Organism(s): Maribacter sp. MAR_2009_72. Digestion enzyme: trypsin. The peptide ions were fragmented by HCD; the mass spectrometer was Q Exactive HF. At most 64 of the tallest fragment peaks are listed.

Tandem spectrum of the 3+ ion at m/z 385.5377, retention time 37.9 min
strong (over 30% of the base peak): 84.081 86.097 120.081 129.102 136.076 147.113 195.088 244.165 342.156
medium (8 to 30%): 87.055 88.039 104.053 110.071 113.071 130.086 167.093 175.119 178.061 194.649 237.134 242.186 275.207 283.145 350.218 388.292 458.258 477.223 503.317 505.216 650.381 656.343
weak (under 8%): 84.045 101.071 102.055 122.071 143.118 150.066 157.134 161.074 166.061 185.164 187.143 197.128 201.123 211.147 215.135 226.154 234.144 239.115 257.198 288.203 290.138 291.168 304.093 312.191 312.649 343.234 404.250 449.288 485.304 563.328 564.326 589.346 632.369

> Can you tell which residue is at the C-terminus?
Lysine, K.

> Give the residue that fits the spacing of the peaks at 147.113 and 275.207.
It works out to 128.094, which fits lysine (K) (residue mass 128.095).

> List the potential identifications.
{"GHFYFDLKK": "99%"}

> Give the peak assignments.
imm(K-NH3) = 84.08 | imm(L/I) = 86.10 | imm(D) = 88.04 | imm(H) = 110.07 | imm(F) = 120.08 | y1-H2O = 129.10 | y1-NH3 = 130.09 | imm(Y) = 136.08 | y1 = 147.11 | a2 = 167.09 | y3++ = 194.65 | b2 = 195.09 | int(LK) = 242.19 | y2-H2O = 257.20 | y2 = 275.21 | b3 = 342.16 | y3 = 388.29 | a4 = 477.22 | y4-H2O = 485.30 | y4 = 503.32 | b4 = 505.22 | y5-H2O = 632.37 | y5 = 650.38
Looks chimeric with: VHIVNMDVPK, 3+, precursor 384.55. Ions: b2 = 237.13 | y2 = 244.17 | y3 = 343.23 | b3 = 350.22 | b4 = 449.29 | y4 = 458.26 | b5 = 563.33